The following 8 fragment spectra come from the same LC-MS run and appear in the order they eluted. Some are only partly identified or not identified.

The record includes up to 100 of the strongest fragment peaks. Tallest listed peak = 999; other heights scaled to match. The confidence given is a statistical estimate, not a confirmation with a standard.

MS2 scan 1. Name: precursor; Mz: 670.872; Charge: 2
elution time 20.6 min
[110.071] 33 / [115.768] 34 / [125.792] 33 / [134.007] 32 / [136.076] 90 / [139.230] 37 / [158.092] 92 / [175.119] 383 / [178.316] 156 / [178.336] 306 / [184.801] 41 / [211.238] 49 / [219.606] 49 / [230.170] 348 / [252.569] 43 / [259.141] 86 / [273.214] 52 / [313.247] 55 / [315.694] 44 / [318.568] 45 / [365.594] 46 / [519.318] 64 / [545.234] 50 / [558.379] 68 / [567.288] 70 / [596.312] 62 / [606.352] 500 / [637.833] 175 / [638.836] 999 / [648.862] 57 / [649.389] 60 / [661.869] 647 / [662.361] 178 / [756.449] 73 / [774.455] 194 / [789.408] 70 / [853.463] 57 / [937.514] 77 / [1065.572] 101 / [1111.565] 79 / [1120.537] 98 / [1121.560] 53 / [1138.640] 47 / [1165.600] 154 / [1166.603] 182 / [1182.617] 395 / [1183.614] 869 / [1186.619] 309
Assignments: imm Y (136.076), y1-NH3 (158.092), y1 (175.119), cleaved tag (230.170), y2-NH3 (259.141), y6(2+) (519.318), SLK[TMT6plex] internal (558.379), y4 (567.288), y8(2+) (606.352), K[TMT6plex]YQ internal (649.389), parent-H2O(2+) (661.869), parent-NH3(2+) (662.361), b5-H2O (756.449), b5 (774.455), b6 (937.514), b7 (1065.572)
Sequence: ESSLK[TMT6plex]YQTR (high, 99%)
Molecular formula: C55[13C]4H98N15[15N]O19
Source protein: Mitotic checkpoint protein BUB3 (BUB3, O43684)
Species: Homo sapiens

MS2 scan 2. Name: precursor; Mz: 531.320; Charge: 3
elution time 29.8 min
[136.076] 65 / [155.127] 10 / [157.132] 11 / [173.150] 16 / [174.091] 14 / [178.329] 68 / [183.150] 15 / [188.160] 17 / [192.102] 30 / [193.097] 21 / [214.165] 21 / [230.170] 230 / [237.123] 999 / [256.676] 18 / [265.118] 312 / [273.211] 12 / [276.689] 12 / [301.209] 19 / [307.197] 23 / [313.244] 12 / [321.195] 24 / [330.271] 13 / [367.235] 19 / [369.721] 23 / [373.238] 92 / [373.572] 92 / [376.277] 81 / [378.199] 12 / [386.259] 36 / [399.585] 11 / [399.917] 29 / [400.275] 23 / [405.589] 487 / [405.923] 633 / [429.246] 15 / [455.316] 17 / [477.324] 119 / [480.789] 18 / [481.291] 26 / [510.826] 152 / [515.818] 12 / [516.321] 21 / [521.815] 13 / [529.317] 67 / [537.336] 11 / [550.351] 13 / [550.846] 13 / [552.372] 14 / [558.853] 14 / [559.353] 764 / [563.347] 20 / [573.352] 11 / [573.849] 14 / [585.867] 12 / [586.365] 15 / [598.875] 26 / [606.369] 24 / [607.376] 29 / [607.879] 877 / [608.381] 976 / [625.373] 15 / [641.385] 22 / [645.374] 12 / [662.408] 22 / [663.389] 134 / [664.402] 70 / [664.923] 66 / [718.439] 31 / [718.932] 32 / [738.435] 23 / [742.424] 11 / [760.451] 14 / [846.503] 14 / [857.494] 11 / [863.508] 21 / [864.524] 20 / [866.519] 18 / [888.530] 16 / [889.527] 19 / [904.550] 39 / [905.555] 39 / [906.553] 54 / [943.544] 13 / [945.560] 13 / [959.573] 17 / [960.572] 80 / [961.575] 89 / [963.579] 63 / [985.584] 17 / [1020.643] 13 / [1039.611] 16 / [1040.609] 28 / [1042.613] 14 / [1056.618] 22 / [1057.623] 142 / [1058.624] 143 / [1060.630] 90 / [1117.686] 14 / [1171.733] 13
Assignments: imm Y (136.076), cleaved tag (230.170), a2 (237.123), b2 (265.118), y1 (376.277), b3 (378.199), y7(3+) (405.589), y7(3+) isotope (405.923), PK[TMT6plex] internal (455.316), y2 (477.324), y5(2+) (510.826), y6-H2O(2+) (550.351), y6-NH3(2+) (550.846), PPK[TMT6plex] internal (552.372), y6(2+) (559.353), y7-H2O(2+) (598.875), y3 (606.369), y7(2+) (607.879), y7(2+) isotope (608.381), PK[TMT6plex]GE internal (641.385), y4-H2O (645.374), y4 (663.389), PPK[TMT6plex]GE internal (738.435), y5 (1020.643), y6 (1117.686)
Sequence: TYIPPK[TMT6plex]GETK[TMT6plex] (high, 99%)
Molecular formula: C68[13C]8H124N14[15N]2O20

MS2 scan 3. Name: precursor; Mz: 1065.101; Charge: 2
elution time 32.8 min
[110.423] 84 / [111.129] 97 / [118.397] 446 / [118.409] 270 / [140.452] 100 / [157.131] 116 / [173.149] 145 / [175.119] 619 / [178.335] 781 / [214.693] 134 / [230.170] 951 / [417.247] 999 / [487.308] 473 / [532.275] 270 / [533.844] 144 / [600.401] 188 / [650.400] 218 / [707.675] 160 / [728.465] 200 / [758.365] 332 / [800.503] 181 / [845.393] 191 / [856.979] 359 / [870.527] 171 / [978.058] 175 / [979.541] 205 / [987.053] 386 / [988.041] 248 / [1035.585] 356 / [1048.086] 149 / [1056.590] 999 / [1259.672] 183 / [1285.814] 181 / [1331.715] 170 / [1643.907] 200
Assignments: y1 (175.119), cleaved tag (230.170), y3 (417.247), b2 (487.308), y4 (532.275), b3 (600.401), y6 (758.365), y7 (845.393), b12(2+) (856.979), b6 (870.527), b14(2+) (978.058), parent-NH3(2+) (1056.590), y9 (1259.672)
Sequence: K[TMT6plex]ELQAAGK[TMT6plex]SPEDLER (low, 55%) / [TMT6plex]-KELQAAGK[TMT6plex]SPEDLER (very low, 35%)
The peaks do not settle the modification site.
Source protein: Glucose-6-phosphate isomerase (GPI, P06744)
Species: Homo sapiens

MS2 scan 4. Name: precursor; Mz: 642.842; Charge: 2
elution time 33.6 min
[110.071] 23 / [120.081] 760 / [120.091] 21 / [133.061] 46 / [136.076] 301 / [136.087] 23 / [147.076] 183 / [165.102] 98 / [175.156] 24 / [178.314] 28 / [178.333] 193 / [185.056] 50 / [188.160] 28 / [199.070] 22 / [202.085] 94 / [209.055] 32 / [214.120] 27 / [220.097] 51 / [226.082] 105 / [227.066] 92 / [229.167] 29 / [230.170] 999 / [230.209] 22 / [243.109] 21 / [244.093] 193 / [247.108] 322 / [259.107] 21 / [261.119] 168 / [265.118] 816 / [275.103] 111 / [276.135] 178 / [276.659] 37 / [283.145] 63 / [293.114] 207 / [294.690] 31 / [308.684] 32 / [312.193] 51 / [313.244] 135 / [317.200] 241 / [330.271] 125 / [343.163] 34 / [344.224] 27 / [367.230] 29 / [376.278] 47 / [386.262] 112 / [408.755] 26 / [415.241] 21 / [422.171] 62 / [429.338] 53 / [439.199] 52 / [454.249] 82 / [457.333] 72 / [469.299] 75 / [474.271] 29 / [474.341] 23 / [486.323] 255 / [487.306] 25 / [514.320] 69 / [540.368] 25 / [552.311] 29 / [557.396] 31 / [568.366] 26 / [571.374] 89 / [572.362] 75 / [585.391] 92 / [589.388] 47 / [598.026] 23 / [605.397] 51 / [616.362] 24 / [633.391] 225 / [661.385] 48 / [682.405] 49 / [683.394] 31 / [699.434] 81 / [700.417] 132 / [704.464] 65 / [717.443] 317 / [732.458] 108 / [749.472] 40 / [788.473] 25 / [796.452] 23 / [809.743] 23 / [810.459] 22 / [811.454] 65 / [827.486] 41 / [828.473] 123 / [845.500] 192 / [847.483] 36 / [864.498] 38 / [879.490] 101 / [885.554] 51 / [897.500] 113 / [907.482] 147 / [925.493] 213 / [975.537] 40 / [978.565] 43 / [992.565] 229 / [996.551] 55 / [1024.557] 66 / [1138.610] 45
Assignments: imm F (120.081), imm Y (136.076), y1 (147.076), cleaved tag (230.170), y2-H2O (243.109), y2-NH3 (244.093), y2 (261.119), a2 (265.118), b2-H2O (275.103), FQ internal (276.135), b2 (293.114), y3-NH3 (343.163), b3-H2O (422.171), K[TMT6plex]V-CO internal (429.338), YFQ internal (439.199), b5-H2O(2+) (454.249), K[TMT6plex]V internal (457.333), QK[TMT6plex] internal (486.323), K[TMT6plex]VN internal (571.374), QK[TMT6plex]V internal (585.391), FQK[TMT6plex] internal (633.391), y4-H2O (699.434), y4-NH3 (700.417), y4 (717.443), FQK[TMT6plex]V internal (732.458), YFQK[TMT6plex] internal (796.452), y5-NH3 (828.473), y5 (845.500), a5 (897.500), b5-H2O (907.482), b5 (925.493), y6-NH3 (975.537), y6 (992.565), b6 (1024.557), b7 (1138.610)
Sequence: EYFQK[TMT6plex]VNQ (high, 99%)
Molecular formula: C56[13C]4H90N13[15N]O17
Source protein: Thioredoxin-dependent peroxide reductase, mitochondrial (PRDX3, P30048)
Species: Homo sapiens

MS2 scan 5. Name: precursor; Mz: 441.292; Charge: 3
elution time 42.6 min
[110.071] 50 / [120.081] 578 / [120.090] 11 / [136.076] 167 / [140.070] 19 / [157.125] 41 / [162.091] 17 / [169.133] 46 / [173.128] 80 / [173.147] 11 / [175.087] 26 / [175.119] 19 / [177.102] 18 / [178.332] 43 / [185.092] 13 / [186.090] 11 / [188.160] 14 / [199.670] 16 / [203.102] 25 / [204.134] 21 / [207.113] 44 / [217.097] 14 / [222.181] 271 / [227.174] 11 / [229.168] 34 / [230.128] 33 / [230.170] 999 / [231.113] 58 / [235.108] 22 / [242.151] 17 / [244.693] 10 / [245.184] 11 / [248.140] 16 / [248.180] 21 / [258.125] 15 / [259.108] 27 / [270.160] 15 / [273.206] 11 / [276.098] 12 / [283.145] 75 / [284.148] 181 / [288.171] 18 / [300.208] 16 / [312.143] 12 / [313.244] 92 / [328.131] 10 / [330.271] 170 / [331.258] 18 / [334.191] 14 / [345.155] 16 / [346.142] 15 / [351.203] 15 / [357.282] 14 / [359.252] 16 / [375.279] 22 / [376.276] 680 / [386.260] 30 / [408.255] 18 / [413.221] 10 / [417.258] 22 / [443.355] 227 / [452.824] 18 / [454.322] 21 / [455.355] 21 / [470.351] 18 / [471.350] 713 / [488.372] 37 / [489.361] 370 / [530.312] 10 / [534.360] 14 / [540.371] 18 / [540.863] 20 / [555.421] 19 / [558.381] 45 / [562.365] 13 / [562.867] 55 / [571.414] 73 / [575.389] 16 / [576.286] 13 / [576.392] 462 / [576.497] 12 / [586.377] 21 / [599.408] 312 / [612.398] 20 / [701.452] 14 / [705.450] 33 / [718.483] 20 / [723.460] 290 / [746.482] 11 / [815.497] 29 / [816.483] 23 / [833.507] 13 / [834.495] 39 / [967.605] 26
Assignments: imm F (120.081), FS-CO internal (207.113), FS-H2O internal (217.097), b2-H2O(2+) (227.174), cleaved tag (230.170), FS internal (235.108), LQ internal (242.151), y2(2+) (245.184), b3(2+) (300.208), a1 (330.271), y1-NH3 (359.252), y1 (376.276), b5-H2O(2+) (408.255), b5(2+) (417.258), a2 (443.355), b2-NH3 (454.322), b2 (471.350), y2 (489.361), y3-H2O (558.381), a3 (571.414), y3 (576.392), b3 (599.408), y4-H2O (705.450), a4 (718.483), y4 (723.460), b4 (746.482), b5-H2O (815.497), b5-NH3 (816.483), b5 (833.507), y5-NH3 (834.495)
Sequence: K[TMT6plex]LQFSLK[TMT6plex] (low, 50%) / [TMT6plex]-KLQFSLK[TMT6plex] (very low, 10%)
The peaks do not settle the modification site.

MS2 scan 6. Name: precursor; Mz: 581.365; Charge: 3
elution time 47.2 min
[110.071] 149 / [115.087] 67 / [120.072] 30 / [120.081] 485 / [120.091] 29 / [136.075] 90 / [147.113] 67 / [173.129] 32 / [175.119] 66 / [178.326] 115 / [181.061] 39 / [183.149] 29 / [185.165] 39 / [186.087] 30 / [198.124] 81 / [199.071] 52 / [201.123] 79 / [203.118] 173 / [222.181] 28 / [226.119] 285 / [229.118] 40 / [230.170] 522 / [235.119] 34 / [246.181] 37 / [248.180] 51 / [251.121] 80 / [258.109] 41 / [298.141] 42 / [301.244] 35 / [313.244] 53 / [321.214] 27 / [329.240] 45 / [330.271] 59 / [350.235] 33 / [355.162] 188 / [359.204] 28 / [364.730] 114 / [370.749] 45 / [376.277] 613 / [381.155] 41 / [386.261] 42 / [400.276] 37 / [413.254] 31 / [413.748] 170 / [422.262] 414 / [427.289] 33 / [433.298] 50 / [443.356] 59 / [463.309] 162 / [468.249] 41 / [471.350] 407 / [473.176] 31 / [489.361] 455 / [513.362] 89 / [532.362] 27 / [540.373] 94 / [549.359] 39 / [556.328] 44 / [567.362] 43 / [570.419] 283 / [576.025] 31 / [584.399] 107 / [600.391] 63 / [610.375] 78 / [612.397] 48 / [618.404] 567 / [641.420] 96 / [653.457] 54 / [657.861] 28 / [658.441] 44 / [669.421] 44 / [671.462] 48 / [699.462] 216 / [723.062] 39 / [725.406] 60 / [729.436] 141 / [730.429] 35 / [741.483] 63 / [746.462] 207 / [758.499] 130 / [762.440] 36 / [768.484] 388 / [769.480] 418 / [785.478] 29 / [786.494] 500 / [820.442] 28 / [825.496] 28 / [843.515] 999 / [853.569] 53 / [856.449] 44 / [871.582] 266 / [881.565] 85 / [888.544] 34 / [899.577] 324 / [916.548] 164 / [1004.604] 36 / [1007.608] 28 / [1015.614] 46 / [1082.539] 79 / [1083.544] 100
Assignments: SL-CO internal (173.129), PQ-CO internal (198.124), SL internal (201.123), PQ internal (226.119), VE internal (229.118), cleaved tag (230.170), QE internal (258.109), a1 (330.271), b4(2+) (350.235), PQE internal (355.162), y4-H2O(2+) (364.730), y1 (376.277), y5-H2O(2+) (413.254), y5-NH3(2+) (413.748), y5(2+) (422.262), a2 (443.356), LPQE internal (468.249), b2 (471.350), y2 (489.361), b3 (570.419), y3-H2O (600.391), y3 (618.404), a4 (671.462), b4 (699.462), y4-NH3 (729.436), y4 (746.462), a5 (758.499), b5-H2O (768.484), b5 (786.494), y5 (843.515), a6 (871.582), b6-H2O (881.565), b6 (899.577)
Sequence: K[TMT6plex]LVESLPQEIK[TMT6plex] (high, 98%)
Molecular formula: C74[13C]8H142N16[15N]2O22
Source protein: Large ribosomal subunit protein bL12m (MRPL12, P52815)
Species: Homo sapiens

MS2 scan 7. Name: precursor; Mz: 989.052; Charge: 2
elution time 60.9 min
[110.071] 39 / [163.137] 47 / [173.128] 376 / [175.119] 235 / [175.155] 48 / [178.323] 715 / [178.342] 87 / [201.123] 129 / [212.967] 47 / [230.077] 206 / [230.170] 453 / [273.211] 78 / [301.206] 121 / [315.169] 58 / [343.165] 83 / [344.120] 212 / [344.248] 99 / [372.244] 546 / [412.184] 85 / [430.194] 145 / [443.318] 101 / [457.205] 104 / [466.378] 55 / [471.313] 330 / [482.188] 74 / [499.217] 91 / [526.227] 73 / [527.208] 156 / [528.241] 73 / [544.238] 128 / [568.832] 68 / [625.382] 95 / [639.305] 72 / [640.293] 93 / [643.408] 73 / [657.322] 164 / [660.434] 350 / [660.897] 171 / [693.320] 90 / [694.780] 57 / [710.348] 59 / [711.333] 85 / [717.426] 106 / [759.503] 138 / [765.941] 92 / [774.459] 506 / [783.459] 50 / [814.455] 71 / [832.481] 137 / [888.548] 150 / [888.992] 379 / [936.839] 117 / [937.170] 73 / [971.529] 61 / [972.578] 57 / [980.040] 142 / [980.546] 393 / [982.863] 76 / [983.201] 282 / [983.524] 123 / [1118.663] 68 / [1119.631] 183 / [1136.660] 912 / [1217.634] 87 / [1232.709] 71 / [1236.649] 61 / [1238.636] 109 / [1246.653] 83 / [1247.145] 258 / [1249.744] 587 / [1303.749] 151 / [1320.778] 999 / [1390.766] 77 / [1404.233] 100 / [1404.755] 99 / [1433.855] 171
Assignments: a2 (173.128), y1 (175.119), b2 (201.123), ND internal (230.077), cleaved tag (230.170), b3 (315.169), NDN internal (344.120), b4-H2O (412.184), b4 (430.194), INDN internal (457.205), b5-H2O (526.227), b5-NH3 (527.208), b5 (544.238), y7(2+) (568.832), y8(2+) (625.382), b6-H2O (639.305), b6-NH3 (640.293), y3-NH3 (643.408), b6 (657.322), y3 (660.434), y9(2+) (660.897), b7-H2O (710.348), b7-NH3 (711.333), y10(2+) (717.426), y4 (759.503), y11-NH3(2+) (765.941), y11(2+) (774.459), y5 (888.548), y13(2+) (888.992), y6-NH3 (972.578), parent-H2O(2+) (980.040), parent-NH3(2+) (980.546), y7-H2O (1118.663), y7-NH3 (1119.631), y7 (1136.660), y8-NH3 (1232.709), y8 (1249.744), y9-NH3 (1303.749), y9 (1320.778), y10 (1433.855)
Sequence: SINDNIAIFTEVQK[TMT6plex]R (high, 99%)
Molecular formula: C84[13C]4H146N23[15N]O27
Source protein: Cytoskeleton-associated protein 4 (CKAP4, Q07065)
Species: Homo sapiens

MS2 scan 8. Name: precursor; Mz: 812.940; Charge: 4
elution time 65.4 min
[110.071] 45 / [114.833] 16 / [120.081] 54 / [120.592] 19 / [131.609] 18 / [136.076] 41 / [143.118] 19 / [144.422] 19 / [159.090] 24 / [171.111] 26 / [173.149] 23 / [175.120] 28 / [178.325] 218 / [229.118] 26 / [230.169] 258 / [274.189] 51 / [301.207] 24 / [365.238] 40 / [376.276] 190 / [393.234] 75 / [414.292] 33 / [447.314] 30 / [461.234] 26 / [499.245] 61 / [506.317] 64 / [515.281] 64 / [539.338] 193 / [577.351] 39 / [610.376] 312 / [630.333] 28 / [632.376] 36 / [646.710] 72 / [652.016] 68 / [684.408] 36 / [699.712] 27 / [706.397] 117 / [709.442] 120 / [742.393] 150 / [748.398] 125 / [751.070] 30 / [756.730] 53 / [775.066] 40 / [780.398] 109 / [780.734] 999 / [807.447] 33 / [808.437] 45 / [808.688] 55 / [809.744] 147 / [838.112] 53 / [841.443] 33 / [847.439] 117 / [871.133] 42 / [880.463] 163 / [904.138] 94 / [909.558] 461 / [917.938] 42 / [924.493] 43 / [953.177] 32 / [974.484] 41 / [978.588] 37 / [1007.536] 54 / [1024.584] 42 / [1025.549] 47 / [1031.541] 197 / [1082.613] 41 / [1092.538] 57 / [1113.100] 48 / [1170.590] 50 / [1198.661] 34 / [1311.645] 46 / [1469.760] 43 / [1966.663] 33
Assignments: imm F (120.081), imm Y (136.076), VA-CO internal (143.118), VA internal (171.111), cleaved tag (230.169), a1 (365.238), y1 (376.276), b1 (393.234), b2 (506.317), y2 (539.338), b3 (577.351), y3 (610.376), y13(3+) (646.710), b13(3+) (652.016), b4 (706.397), y4 (709.442), b16(3+) (742.393), b17(3+) (780.734), parent-H2O(4+) (808.437), parent-NH3(4+) (808.688), b18(3+) (809.744), b19(3+) (847.439), b20(3+) (880.463), b21(3+) (904.138), y6 (909.558), b6 (924.493), b7-H2O (1007.536), y7 (1024.584), b7 (1025.549), b17(2+) (1170.590), y18(2+) (1198.661), b10 (1311.645)
Sequence: [TMT6plex]-YLAEFATGNDRK[TMT6plex]EAAEN[Deamidated]SLVAYK[TMT6plex] (high, 98%)
Molecular formula: C137[13C]12H233N32[15N]3O45
Source protein: 14-3-3 protein epsilon (YWHAE, P62258)
Species: Homo sapiens

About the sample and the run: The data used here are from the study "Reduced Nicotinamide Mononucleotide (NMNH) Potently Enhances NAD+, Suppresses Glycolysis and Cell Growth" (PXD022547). Species: Homo sapiens. The peptides come from proteins digested with trypsin. Mass spectrometer Orbitrap Fusion Lumos, fragmentation HCD.